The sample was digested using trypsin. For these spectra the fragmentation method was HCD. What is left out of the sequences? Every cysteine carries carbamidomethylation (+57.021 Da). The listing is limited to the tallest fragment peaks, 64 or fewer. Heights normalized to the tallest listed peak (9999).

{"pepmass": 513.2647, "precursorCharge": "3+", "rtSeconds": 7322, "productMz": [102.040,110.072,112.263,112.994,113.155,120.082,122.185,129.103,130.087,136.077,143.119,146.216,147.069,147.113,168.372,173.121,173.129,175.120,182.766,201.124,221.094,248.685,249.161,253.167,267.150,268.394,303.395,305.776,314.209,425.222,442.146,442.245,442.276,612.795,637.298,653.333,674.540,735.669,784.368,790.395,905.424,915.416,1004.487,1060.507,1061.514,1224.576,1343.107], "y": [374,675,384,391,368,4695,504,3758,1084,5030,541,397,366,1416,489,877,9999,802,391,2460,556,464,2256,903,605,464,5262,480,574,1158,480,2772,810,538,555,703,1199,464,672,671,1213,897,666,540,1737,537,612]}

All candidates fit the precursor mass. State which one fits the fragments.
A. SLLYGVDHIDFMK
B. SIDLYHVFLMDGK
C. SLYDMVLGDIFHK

Answer: A

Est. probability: 0.99
Ions assigned: 147.113 is y1; 425.222 is y3; 653.333 is y5; 790.395 is y6; 905.424 is y7; 1004.487 is y8; 1061.514 is y9; 1224.576 is y10; 612.795 is y10++; 201.124 is b2; 314.209 is b3; 129.103 is y1-H2O; 130.087 is y1-NH3; 173.129 is a2; 221.094 is internal YG; 110.072 is Imm-H; 120.082 is Imm-F; 136.077 is Imm-Y